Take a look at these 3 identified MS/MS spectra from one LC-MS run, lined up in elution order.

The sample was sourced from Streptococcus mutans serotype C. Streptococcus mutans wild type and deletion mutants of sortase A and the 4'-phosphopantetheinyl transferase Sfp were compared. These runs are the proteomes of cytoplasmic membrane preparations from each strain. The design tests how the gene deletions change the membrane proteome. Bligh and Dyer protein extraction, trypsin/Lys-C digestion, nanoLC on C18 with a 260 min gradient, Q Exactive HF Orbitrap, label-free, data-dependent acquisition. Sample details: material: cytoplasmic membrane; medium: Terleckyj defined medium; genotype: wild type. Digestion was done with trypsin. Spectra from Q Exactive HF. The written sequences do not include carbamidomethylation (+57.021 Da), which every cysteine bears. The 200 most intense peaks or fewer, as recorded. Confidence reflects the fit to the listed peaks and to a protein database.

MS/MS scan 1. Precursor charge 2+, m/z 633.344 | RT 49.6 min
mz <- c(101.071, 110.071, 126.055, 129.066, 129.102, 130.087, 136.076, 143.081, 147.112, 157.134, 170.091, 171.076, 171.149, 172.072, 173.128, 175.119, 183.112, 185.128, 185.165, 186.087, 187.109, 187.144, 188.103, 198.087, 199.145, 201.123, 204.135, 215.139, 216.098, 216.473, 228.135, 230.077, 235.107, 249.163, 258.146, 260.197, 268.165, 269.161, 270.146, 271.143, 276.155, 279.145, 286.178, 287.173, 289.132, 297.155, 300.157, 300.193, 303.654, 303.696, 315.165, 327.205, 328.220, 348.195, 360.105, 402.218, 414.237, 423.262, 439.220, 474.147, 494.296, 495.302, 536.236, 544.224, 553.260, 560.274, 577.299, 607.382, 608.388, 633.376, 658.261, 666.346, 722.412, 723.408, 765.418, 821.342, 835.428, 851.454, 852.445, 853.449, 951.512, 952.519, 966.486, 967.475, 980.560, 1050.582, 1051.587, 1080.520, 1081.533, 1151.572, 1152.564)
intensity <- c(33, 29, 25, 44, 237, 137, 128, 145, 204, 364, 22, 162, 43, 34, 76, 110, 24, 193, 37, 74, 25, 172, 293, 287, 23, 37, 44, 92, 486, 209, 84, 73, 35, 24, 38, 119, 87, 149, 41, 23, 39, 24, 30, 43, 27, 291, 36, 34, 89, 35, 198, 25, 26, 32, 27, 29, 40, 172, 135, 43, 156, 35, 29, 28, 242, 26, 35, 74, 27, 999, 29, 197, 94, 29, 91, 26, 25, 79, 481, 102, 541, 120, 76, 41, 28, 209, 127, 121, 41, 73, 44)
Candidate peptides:
1) NTVVSVINYQ(+0.98)K | high
Modified residues: deamidation on Q10
Intensity explained: 52%
From protein: Trypsin-like peptidase domain-containing protein (IGS65_007600, A0AAX1K1I7)
Protein positions: 70-80
Species: Streptococcus mutans
Peak identities:
951.512	y8
216.098	b2
852.445	y7
188.103	a2
297.155	b3-18
198.087	b2-18
553.260	y4
129.102	y1-18
1050.582	y9
147.112	y1
315.165	b3
666.346	y5
130.087	y1-17
439.220	y3
136.076	immonium Y
1051.587	y9 iso1
952.519	y8 iso1
853.449	y7 iso1
765.418	y6
268.165	internal VVS-18
228.135	internal IN
173.128	internal TV-28
287.173	a3
171.149	internal VV-28
414.237	b4
276.155	y2
258.146	y2-18
201.123	internal TV
300.193	internal TVV
286.178	internal VVS
536.236	y4-17
187.109	internal VS
327.205	internal VIN
183.112	internal TV-18
199.145	internal VV

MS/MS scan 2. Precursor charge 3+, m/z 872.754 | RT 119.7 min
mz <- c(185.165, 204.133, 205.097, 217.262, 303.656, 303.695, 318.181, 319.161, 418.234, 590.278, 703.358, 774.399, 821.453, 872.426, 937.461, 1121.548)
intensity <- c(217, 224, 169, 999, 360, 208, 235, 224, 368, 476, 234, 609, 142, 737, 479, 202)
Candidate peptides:
1) GFIATDAFENTNVEGLYALGDVN(+0.98)GK | fairly high
Modified residues: deamidation on N23
Intensity explained: 51%
Peak identities:
774.399	y8
937.461	y9
590.278	y6
418.234	y4
318.181	b3
703.358	y7
319.161	y3
204.133	y2
205.097	b2

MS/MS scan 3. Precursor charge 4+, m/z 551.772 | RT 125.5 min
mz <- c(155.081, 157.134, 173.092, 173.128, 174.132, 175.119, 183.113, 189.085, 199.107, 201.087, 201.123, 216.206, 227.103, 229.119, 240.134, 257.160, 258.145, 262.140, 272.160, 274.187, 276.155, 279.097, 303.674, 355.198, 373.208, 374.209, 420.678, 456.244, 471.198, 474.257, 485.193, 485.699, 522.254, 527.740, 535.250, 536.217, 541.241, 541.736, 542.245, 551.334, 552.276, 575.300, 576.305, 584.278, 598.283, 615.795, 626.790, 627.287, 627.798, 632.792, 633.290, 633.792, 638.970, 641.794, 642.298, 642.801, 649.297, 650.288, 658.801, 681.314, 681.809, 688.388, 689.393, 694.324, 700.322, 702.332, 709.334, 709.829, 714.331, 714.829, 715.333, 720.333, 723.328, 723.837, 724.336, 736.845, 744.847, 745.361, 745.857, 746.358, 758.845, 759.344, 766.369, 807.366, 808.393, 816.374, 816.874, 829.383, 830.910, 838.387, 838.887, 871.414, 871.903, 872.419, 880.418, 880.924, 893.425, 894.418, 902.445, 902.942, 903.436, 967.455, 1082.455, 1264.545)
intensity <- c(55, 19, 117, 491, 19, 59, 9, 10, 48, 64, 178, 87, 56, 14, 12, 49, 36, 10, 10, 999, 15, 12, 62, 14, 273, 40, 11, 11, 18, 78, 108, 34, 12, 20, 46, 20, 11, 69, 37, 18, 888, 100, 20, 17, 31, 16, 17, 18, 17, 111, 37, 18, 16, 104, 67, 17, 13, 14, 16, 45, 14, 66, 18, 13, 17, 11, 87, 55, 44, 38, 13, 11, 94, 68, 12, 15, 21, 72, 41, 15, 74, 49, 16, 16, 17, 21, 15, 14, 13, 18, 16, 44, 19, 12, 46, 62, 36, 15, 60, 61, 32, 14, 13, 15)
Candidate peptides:
1) SLAEGSGLSEIISYALTTPEK + a calcium ion in place of two protons (+37.947 Da) (site open) | fairly high
From protein: Phenylalanine--tRNA ligase beta subunit (pheT, A0AAX1K3I1)
Protein positions: 505-525
Species: Streptococcus mutans
Peak identities:
173.128	a2
373.208	y3
201.123	b2
575.300	y5
474.257	y4
745.361	y13^2
688.388	y6
902.942	y17^2 iso1
902.445	y17^2
745.857	y13^2 iso1
374.209	y3 iso1
258.145	y2-18
893.425	y17-18^2
903.436	y17^2 iso2
576.305	y5 iso1
174.132	a2 iso1
689.393	y6 iso1
584.278	b7-18
276.155	y2
736.845	y13-17^2
746.358	y13^2 iso2
355.198	y3-18
229.119	y4-17^2
1082.455	b11
456.244	y4-18
272.160	b3
183.113	b2-18